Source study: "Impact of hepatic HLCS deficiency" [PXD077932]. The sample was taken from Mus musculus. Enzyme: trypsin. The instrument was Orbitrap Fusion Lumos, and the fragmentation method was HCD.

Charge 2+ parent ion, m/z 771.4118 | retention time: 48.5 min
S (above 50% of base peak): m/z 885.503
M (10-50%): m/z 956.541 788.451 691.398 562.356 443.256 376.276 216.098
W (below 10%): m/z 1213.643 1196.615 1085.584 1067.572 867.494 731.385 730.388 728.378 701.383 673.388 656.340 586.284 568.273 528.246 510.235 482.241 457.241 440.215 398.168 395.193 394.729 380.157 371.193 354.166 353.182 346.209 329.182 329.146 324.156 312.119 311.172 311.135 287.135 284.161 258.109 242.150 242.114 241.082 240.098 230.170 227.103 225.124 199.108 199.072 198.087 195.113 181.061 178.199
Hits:
  SQLQEAPPEWK[+229.1629], probability 99%
Monoisotopic mass: 1540.8088 Da
Bond coverage: 9 of 10
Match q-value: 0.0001
Protein match: Fibrinogen alpha chain (Fga, E9PV24)
Species: Mus musculus
Neutral mass: 1540.809 Da
Fragment assignments: internal PP 195.113, b2-H2O 198.087, b2-NH3 199.072, internal PE-CO 199.108, b2 216.098, internal PE 227.103, intact tag 230.170, internal QE-H2O 240.098, internal QL 242.150, internal QE 258.109, internal QEA-H2O 311.135, b3-H2O 311.172, internal PPE 324.156, internal QEA 329.146, b3 329.182, internal LQE-H2O 353.182, internal LQE 371.193, y1 376.276, internal EAPP 395.193, b4-NH3 440.215, y5++ 443.256, b4 457.241, internal PPEW 510.235, y2 562.356, b5-H2O 568.273, b5 586.284, y3-H2O 673.388, y3 691.398, y4 788.451, y5-H2O 867.494, y5 885.503, y6 956.541, y7-H2O 1067.572, y7 1085.584, y8-NH3 1196.615, y8 1213.643